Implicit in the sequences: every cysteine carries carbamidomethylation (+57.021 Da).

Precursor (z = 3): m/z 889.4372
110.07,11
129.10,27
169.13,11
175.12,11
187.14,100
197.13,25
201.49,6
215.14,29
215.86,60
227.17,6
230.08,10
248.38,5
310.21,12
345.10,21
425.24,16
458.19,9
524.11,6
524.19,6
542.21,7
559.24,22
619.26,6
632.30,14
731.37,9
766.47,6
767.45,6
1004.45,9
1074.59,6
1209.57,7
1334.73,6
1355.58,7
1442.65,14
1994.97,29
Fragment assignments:
- 175.12: y(1)
- 632.30: y(5)
- 731.37: y(6)
- 1004.45: y(9)
- 1442.65: y(13)
- 1994.97: y(18)
- 215.14: b(2)
- 559.24: b(5)
- 197.13: b(2)-H2O
- 542.21: b(5)-NH3
- 187.14: a(2)
- 230.08: int DN
- 310.21: int IPV
- 345.10: int DND
- 425.24: int DIPV
- 458.19: int IDND
Candidate sequences:
1) TIDNDIPVIDKSFGFDSAVEEAQR, very likely, 90%
Modifications: none
Bonds covered: 8 of 23
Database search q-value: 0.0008
Protein's organism: Brachypodium distachyon
Stretches of unproven order: T1-I2, D3-D5, P7-K11, S12-F15, D16-A18, E20-Q23

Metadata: The analysed material came from Brachypodium distachyon. Sample conditions: material: leaf; health: healthy; extract: co-immunoprecipitation eluate, in-gel trypsin digest. Enzyme used for proteolysis: trypsin. For these measurements the instrument was Q Exactive HF. Note that fragments of known charge are reported as if singly charged.